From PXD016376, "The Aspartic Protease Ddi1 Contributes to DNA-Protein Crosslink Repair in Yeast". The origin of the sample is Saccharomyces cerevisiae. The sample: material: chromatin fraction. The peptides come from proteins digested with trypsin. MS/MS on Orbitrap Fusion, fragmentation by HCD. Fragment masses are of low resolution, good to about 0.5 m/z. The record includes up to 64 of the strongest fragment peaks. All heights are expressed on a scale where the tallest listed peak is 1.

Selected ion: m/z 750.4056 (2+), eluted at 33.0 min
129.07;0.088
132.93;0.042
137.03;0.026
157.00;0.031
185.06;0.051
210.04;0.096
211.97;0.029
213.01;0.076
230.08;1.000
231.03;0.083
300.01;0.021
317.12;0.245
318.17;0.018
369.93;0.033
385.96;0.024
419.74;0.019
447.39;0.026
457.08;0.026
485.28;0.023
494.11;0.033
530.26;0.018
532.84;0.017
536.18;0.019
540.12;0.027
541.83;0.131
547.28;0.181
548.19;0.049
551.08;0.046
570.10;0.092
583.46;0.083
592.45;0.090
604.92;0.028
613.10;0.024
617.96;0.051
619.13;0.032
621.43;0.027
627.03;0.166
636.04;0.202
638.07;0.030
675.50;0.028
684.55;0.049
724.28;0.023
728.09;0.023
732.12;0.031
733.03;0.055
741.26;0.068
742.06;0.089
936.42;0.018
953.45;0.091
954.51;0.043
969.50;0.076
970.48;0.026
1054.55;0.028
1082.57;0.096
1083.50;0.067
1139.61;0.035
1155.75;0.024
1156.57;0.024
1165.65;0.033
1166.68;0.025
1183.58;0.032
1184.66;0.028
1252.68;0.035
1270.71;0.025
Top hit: KYVRPPPMLTSPN, 80% / KYVRPPPMITSPN, 15%
Observed mass: 1498.797 Da
Peak identities (best match):
129.07;0.088 "?"
132.93;0.042 "y(1)+"
137.03;0.026 "?"
157.00;0.031 "?"
185.06;0.051 "?"
210.04;0.096 "?"
211.97;0.029 "?"
213.01;0.076 "y(2)-NH3+"
230.08;1.000 "y(2)+"
231.03;0.083 "?"
300.01;0.021 "y(3)-NH3+"
317.12;0.245 "y(3)+"
318.17;0.018 "?"
369.93;0.033 "?"
385.96;0.024 "?"
419.74;0.019 "?"
447.39;0.026 "?"
457.08;0.026 "?"
485.28;0.023 "?"
494.11;0.033 "?"
530.26;0.018 "b(4)-NH3+"
532.84;0.017 "?"
536.18;0.019 "?"
540.12;0.027 "?"
541.83;0.131 "b(9)++"
547.28;0.181 "b(4)+"
548.19;0.049 "b(4)+ isotope"
551.08;0.046 "?"
570.10;0.092 "?"
583.46;0.083 "b(10)-H2O++"
592.45;0.090 "b(10)++"
604.92;0.028 "y(11)++"
613.10;0.024 "?"
617.96;0.051 "?"
619.13;0.032 "?"
621.43;0.027 "?"
627.03;0.166 "b(11)-H2O++"
636.04;0.202 "b(11)++"
638.07;0.030 "?"
675.50;0.028 "?"
684.55;0.049 "?"
724.28;0.023 "?"
728.09;0.023 "?"
732.12;0.031 "?"
733.03;0.055 "?"
741.26;0.068 "?"
742.06;0.089 "?"
936.42;0.018 "y(9)-NH3+"
953.45;0.091 "y(9)+"
954.51;0.043 "y(9)+ isotope"
969.50;0.076 "b(8)+"
970.48;0.026 "b(8)+ isotope"
1054.55;0.028 "a(9)+"
1082.57;0.096 "b(9)+"
1083.50;0.067 "b(9)+ isotope"
1139.61;0.035 "?"
1155.75;0.024 "?"
1156.57;0.024 "?"
1165.65;0.033 "b(10)-H2O+"
1166.68;0.025 "?"
1183.58;0.032 "b(10)+"
1184.66;0.028 "b(10)+ isotope"
1252.68;0.035 "b(11)-H2O+"
1270.71;0.025 "b(11)+"